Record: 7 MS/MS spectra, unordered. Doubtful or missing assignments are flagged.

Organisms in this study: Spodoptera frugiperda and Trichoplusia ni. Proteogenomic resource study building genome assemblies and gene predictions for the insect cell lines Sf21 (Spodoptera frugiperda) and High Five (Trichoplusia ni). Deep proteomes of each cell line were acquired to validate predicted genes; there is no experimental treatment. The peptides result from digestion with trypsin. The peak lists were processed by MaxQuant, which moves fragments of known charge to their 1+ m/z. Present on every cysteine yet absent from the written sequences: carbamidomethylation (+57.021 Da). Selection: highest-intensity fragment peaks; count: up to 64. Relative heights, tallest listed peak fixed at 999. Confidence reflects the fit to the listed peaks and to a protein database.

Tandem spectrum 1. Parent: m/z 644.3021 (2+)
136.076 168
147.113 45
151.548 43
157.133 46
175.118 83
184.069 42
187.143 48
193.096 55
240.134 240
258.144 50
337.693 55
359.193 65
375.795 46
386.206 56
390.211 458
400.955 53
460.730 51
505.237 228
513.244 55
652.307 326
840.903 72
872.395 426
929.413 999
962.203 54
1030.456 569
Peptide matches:
1) GSLTGGYFN[Deamidated]QSR | very likely
Monoisotopic mass: 1286.5891 Da | Bond coverage: 7 of 11 | Observed mass: 1286.590 Da | Order taken from the database: G1-L3, G6-Y7, Q10-S11
Peak annotations: 175.118 y1+ +R; 390.211 y3+ +QS; 505.237 y4+ +N[Deamidated]; 652.307 y5+ +F; 872.395 y7+ +GY; 929.413 y8+ +G; 1030.456 y9+ +T; 258.144 b3+ +GSL; 359.193 b4+ +T; 240.134 b3-H2O+; 136.076 immonium Y

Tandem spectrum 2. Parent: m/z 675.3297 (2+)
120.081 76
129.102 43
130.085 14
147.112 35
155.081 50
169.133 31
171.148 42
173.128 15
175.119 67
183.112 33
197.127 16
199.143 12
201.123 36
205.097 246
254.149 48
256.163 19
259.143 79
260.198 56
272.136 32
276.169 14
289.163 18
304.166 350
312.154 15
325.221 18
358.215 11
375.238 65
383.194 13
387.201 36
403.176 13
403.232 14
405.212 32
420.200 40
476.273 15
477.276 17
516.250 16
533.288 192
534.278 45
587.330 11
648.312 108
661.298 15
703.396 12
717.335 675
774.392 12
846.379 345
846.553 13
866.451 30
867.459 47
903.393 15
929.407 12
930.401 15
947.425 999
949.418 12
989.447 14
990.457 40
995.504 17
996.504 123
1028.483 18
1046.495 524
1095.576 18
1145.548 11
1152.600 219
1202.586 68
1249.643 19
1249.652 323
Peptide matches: unidentified
Observed mass: 1348.645 Da

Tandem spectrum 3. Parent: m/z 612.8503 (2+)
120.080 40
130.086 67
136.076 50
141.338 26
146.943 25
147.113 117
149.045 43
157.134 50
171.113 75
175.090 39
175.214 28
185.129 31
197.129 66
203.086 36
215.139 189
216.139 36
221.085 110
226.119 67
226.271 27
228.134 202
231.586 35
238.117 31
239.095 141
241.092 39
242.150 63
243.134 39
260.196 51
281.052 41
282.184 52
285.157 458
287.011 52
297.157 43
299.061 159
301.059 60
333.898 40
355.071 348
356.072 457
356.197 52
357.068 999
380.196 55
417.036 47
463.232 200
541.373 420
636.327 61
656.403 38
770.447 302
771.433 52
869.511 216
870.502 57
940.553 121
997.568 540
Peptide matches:
1) [Carbamyl]-ALGAVNDPALLK | very likely
Monoisotopic mass: 1223.6874 Da | Bond coverage: 8 of 11 | Source protein: Aminopeptidase (LOC113501529, A0A7E5WDK4) | Observed mass: 1223.686 Da | Order taken from the database: A1-L2, P8-L10
Peak annotations: 147.113 y1+ +K; 260.196 y2+ +L; 541.373 y5+ +PAL; 656.403 y6+ +D; 770.447 y7+ +N; 869.511 y8+ +V; 940.553 y9+ +A; 997.568 y10+ +G; 228.134 b2+ +[Carbamyl]-AL; 285.157 b3+ +G; 356.197 b4+ +A; 130.086 y1-NH3+; 242.150 int. LGA; 282.184 int. PAL

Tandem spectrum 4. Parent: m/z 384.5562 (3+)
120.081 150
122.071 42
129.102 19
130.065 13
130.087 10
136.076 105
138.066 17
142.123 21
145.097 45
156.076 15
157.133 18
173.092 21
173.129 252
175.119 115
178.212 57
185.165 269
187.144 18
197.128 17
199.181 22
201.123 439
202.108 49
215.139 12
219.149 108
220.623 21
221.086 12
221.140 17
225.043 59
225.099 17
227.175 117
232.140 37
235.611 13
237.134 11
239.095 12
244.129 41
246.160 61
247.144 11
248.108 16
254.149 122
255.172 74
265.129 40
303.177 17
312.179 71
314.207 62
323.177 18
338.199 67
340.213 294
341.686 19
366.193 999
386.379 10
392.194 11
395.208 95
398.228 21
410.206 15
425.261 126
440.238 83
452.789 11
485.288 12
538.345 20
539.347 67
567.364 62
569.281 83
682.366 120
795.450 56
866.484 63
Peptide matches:
1) LTAALLEHGAR | very likely
Monoisotopic mass: 1150.6459 Da | Bond coverage: 9 of 10 | Observed mass: 1150.647 Da | Order taken from the database: L1-T2
Peak annotations: 175.119 y1+ +R; 246.160 y2+ +A; 303.177 y3+ +G; 440.238 y4+ +H; 220.623 y4++; 569.281 y5+ +E; 682.366 y6+ +L; 341.686 y6++; 795.450 y7+ +L; 398.228 y7++; 866.484 y8+ +A; 215.139 b2+ +LT; 197.128 b2-H2O+; 187.144 a2+

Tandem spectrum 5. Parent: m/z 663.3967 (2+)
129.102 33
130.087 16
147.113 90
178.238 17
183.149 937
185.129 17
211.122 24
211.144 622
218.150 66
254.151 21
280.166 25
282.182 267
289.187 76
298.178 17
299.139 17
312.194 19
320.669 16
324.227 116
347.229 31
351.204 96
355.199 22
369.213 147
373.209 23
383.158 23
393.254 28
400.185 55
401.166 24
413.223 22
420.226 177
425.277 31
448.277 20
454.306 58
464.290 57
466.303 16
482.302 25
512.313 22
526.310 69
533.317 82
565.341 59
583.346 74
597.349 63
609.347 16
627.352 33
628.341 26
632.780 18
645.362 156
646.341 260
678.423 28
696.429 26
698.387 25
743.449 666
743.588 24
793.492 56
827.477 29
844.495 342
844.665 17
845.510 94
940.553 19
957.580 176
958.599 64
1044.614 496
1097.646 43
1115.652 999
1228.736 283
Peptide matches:
1) PLASLTPLIMAAK | near certain
Monoisotopic mass: 1324.7788 Da | Bond coverage: 11 of 12 | Observed mass: 1324.779 Da | Order taken from the database: P7-L8
Peak annotations: 147.113 y1+ +K; 218.150 y2+ +A; 289.187 y3+ +A; 420.226 y4+ +M; 533.317 y5+ +I; 743.449 y7+ +PL; 844.495 y8+ +T; 957.580 y9+ +L; 1044.614 y10+ +S; 1115.652 y11+ +A; 1228.736 y12+ +L; 211.144 b2+ +PL; 282.182 b3+ +A; 369.213 b4+ +S; 482.302 b5+ +L; 583.346 b6+ +T; 129.102 y1-H2O+; 130.087 y1-NH3+; 827.477 y8-NH3+; 940.553 y9-NH3+; 1097.646 y11-H2O+; 351.204 b4-H2O+; 464.290 b5-H2O+; 565.341 b6-H2O+; 183.149 a2+; 454.306 a5+; 185.129 int. LA; 312.194 int. LTP; 324.227 int. PLI; 373.209 int. ASLT; 425.277 int. LTPL; 526.310 int. PLIMA

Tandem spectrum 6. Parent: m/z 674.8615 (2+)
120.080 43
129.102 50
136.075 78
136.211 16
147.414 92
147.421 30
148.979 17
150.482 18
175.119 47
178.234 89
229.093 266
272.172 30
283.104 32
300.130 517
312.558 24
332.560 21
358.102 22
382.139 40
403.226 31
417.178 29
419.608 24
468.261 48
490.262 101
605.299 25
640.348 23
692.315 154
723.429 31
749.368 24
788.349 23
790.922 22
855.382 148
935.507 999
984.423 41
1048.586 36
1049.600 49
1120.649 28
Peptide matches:
1) NNALPDQLGLHR picked at isotope +1 | likely
Observed mass: 1347.708 Da (M+1 peak)
Peak annotations: 175.119 y1+ +R; 723.429 y6+; 935.507 y8+ +PD; 468.261 y8++; 1048.586 y9+ +L; 229.093 b2+ +NN; 300.130 b3+ +A; 283.104 b3-NH3+

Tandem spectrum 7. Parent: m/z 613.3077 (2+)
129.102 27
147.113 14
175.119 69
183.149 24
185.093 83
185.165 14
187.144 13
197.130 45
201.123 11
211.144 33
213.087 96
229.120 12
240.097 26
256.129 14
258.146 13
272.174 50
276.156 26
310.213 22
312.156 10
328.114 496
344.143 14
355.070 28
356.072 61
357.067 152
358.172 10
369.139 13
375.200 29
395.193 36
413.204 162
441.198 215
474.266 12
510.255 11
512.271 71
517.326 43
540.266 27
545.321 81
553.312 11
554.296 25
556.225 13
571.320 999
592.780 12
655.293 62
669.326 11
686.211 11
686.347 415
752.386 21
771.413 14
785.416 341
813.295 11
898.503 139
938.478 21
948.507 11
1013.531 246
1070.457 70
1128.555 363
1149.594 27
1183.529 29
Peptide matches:
1) PDDLVDPVAER | near certain
Monoisotopic mass: 1224.5986 Da | Bond coverage: 9 of 10 | Source protein: Moesin/ezrin/radixin homolog 1 (LOC113501302, A0A7E5WBV4) | Observed mass: 1224.601 Da | Order taken from the database: A9-E10
Peak annotations: 175.119 y1+ +R; 375.200 y3+ +AE; 474.266 y4+ +V; 571.320 y5+ +P; 686.347 y6+ +D; 785.416 y7+ +V; 898.503 y8+ +L; 1013.531 y9+ +D; 1128.555 y10+ +D; 213.087 b2+ +PD; 328.114 b3+ +D; 441.198 b4+ +L; 540.266 b5+ +V; 655.293 b6+ +D; 358.172 y3-NH3+; 553.312 y5-H2O+; 554.296 y5-NH3+; 669.326 y6-NH3+; 185.093 a2+; 413.204 a4+; 512.271 a5+; 197.130 int. PV; 201.123 int. DL-CO; 229.120 int. DL; 312.156 int. VDP; 344.143 int. DDL